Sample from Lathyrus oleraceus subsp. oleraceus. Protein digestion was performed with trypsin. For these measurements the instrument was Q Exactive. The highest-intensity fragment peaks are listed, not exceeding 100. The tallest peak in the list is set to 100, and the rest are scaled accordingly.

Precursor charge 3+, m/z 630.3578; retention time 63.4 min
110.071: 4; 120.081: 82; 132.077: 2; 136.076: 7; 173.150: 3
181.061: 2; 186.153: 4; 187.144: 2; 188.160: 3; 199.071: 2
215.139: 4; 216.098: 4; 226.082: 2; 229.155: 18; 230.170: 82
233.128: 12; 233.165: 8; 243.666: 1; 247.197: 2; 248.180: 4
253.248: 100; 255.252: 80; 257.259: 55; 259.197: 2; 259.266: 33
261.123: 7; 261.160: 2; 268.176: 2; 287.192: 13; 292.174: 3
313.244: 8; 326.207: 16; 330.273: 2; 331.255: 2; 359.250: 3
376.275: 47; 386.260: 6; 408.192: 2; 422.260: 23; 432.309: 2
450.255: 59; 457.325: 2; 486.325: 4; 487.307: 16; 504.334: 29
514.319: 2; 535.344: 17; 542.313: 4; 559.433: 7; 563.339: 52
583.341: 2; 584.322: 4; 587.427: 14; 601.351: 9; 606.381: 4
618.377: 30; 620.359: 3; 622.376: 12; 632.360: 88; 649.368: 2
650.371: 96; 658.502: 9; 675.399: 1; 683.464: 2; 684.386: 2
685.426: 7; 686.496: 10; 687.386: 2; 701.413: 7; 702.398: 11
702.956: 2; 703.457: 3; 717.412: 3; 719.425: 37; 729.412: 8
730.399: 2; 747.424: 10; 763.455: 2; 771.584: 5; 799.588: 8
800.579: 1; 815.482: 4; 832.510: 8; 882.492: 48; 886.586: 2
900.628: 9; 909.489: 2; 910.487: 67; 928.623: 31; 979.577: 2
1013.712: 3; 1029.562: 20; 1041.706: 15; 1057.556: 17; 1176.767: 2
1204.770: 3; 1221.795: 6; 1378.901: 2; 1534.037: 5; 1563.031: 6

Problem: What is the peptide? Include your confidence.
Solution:
1. (tmt)-GYISPYFITNQK(tmt) 99%

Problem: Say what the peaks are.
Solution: 120.08 = imm. F | 136.08 = imm. Y | 187.14 = int. IT-CO | 215.14 = int. IT | 216.10 = int. TN | 230.17 = intact tag | 233.13 = int. PY-CO | 233.17 = int. FI-CO | 259.20 = a1 | 261.12 = int. PY | 261.16 = int. FI | 287.19 = b1 | 359.25 = y1-NH3 | 376.28 = y1 | 408.19 = int. PYF | 422.26 = a2 | 450.26 = b2 | 486.33 = y2-H2O | 487.31 = y2-NH3 | 504.33 = y2 | 535.34 = a3 | 563.34 = b3 | 601.35 = y3-NH3 | 618.38 = y3 | 622.38 = a4 | 632.36 = b4-H2O | 650.37 = b4 | 701.41 = y4-H2O | 702.40 = y4-NH3 | 719.43 = y4 | 729.41 = b5-H2O | 747.42 = b5 | 815.48 = y5-NH3 | 832.51 = y5 | 882.49 = a6 | 910.49 = b6 | 979.58 = y6 | 1029.56 = a7 | 1057.56 = b7
Looks chimeric with: (tmt)-K(tmt)VLELYK(tmt)PPI (3+, m/z 629.75): 229.16 = y2 | 326.21 = y3 | 683.46 = y4 | 686.50 = b2 | 928.62 = b4 | 1041.71 = b5 | 1204.77 = b6